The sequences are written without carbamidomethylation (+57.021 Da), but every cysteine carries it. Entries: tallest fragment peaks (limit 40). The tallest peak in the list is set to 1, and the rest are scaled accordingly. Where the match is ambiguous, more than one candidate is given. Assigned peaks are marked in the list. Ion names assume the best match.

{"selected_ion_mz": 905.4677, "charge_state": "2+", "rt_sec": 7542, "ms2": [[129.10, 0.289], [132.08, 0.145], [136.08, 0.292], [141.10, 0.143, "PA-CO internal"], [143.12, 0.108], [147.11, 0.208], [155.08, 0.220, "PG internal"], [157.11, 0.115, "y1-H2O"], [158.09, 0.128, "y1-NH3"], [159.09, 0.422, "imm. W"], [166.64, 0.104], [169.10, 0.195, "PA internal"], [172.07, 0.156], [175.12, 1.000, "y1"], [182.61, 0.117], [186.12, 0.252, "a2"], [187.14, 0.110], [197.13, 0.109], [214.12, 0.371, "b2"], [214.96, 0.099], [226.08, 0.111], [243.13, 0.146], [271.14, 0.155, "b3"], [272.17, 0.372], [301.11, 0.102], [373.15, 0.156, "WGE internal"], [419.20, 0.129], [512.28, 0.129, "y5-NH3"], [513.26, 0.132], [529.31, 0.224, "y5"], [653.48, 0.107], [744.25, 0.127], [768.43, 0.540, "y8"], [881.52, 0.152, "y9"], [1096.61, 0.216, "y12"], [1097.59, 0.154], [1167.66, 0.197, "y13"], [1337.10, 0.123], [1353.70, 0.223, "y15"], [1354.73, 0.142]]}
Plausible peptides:
1) NVGWGEAGSALPAAPGLSR, probability 99%
Modifications: none
Formula: C79H124N24O25
Explained intensity: 59%
Cleavages seen: 9 of 18
Organism: Chlamydomonas reinhardtii
Measured neutral mass: 1808.921 Da

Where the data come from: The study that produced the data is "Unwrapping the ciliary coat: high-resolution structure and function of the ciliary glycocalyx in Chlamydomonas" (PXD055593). Sample: Chlamydomonas reinhardtii. The sample was digested using trypsin. The mass spectrometer used was Q Exactive HF, with HCD as the fragmentation method.